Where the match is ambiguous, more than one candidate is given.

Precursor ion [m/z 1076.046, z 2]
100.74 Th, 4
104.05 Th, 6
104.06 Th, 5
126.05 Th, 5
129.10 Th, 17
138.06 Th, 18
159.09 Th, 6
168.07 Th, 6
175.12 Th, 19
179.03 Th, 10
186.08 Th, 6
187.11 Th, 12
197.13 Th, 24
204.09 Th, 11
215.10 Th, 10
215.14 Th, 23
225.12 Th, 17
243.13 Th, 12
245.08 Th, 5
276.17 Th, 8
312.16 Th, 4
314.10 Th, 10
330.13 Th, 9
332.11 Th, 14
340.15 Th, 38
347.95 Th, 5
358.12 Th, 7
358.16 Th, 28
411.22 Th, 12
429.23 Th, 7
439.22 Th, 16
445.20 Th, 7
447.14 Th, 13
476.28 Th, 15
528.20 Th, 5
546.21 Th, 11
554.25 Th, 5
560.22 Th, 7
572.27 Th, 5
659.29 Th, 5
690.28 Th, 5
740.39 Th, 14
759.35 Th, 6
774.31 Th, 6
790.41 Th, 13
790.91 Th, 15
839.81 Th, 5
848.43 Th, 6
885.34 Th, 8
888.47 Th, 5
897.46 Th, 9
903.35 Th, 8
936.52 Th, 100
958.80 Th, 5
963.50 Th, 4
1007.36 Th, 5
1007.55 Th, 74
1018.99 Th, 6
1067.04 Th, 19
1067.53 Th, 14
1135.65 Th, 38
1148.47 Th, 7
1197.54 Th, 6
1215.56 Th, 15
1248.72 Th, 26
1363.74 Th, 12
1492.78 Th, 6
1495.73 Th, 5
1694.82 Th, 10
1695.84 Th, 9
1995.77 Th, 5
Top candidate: EIDVDSEDLKAPVTYSITR, near certain
Modified residues: none; Formula: C93H151N23O35; Calculated mass: 2150.0743 Da; Explained intensity: 74%; From protein: Kininogen-1 (LOC106613935, A0A1S3T6N2); Protein positions: 153-171; Order not shown by the fragments: E1-I2, V4-D5, P12-V13, T14-Y15, S16-I17
Marked peaks:
- y_1, 175.12
- int(DV-CO), 187.11
- int(PV), 197.13
- int(DV), 215.10
- a_2, 215.14
- b_2-H2O, 225.12
- b_2, 243.13
- int(ED), 245.08
- y_2, 276.17
- int(DSE-H2O), 314.10
- int(DVD), 330.13
- int(DSE), 332.11
- b_3-H2O, 340.15
- b_3, 358.16
- b_4-H2O, 439.22
- int(DSED), 447.14
- y_4, 476.28
- b_5-H2O, 554.25
- b_5, 572.27
- b_6, 659.29
- y_6, 740.39
- y_14 2+, 790.41
- y_14 2+ isotope, 790.91
- b_8-H2O, 885.34
- y_16-H2O 2+, 888.47
- y_16 2+, 897.46
- b_8, 903.35
- y_8, 936.52
- y_9, 1007.55
- precursor-H2O 2+, 1067.04
- precursor-NH3 2+, 1067.53
- y_10, 1135.65
- b_11-H2O, 1197.54
- b_11, 1215.56
- y_11, 1248.72
- y_12, 1363.74
- y_13, 1492.78
- b_14-NH3, 1495.73

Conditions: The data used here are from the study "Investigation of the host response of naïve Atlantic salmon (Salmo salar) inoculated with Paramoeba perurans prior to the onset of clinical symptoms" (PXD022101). The sample comes from Salmo salar. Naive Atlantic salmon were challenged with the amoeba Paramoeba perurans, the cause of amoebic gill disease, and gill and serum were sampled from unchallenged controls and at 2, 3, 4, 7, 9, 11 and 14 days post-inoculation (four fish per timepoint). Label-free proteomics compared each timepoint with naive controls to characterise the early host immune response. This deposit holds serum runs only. Sample conditions: material: blood serum. Proteolytic enzyme: trypsin. Measured on Q Exactive (HCD).